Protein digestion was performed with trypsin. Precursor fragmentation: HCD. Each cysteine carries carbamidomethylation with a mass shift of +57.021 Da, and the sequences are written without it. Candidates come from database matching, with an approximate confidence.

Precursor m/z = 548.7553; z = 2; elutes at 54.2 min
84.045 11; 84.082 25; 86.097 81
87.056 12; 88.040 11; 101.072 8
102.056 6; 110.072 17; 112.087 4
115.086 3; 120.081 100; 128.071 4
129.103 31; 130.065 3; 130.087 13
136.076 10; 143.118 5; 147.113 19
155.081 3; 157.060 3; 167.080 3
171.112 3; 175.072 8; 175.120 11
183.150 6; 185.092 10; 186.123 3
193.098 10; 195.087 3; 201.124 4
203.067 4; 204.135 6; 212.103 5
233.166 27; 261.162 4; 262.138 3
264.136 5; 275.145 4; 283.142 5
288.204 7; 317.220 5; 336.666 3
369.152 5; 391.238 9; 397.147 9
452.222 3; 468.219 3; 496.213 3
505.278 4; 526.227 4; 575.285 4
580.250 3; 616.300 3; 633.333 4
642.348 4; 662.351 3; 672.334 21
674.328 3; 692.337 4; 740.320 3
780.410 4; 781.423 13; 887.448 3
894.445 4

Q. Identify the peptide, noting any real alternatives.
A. DSNFQNPFK, probability 0.99

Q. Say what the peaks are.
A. 147.11: y1+ +K, 391.24: y3+ +PF, 505.28: y4+ +N, 633.33: y5+ +Q, 780.41: y6+ +F, 894.45: y7+ +N, 203.07: b2+ +DS, 129.10: y1-H2O+, 130.09: y1-NH3+, 616.30: y5-NH3+, 88.04: a1+, 175.07: a2+, 84.05: imm(Q-NH3), 84.08: imm(K-NH3), 87.06: imm(N), 101.07: imm(Q), 120.08: imm(F)

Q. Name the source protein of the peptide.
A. Coiled-coil domain-containing protein 134 (CCDC134, Q9H6E4), residues 175 to 183.

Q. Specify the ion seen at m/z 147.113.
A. m/z 147.113 is due to y1+, that is, the last residue (K), charge 1+.

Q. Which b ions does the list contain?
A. b2.

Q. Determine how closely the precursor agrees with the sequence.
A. Computed m/z 548.7565, giving -2.3 ppm error.